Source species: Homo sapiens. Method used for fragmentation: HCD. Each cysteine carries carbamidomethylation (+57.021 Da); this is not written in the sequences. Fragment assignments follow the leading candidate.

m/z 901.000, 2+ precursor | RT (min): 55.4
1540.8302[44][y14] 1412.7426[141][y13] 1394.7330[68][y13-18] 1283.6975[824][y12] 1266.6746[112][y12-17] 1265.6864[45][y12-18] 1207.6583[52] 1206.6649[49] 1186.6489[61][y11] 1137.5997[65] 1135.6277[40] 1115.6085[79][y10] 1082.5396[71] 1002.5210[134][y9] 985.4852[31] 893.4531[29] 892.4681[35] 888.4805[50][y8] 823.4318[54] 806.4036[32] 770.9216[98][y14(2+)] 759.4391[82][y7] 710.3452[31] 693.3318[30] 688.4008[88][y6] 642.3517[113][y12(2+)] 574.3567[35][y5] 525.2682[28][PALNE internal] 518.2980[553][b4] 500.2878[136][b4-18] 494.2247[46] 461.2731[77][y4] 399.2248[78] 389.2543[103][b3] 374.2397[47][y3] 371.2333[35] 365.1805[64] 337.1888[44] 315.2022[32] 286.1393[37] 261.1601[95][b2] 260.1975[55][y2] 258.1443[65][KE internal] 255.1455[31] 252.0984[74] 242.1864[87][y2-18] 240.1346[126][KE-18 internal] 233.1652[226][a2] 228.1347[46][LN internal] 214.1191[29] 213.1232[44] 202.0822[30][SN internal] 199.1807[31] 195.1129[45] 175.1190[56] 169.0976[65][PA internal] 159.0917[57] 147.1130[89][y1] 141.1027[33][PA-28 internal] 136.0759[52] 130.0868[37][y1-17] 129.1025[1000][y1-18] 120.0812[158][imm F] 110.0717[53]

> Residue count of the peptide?
16 residues in total.

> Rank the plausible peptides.
FLKEPALNEANLSNLK
How sure: 99%

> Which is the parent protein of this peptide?
Proteasome activator complex subunit 1 (PSME1, Q06323), residues 43 to 58.

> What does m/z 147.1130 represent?
It is y1 at m/z 147.1130: the last residue (K), charge 1+.

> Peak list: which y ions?
y1, y2, y3, y4, y5, y6, y7, y8, y9, y10, y11, y12, y13 and y14.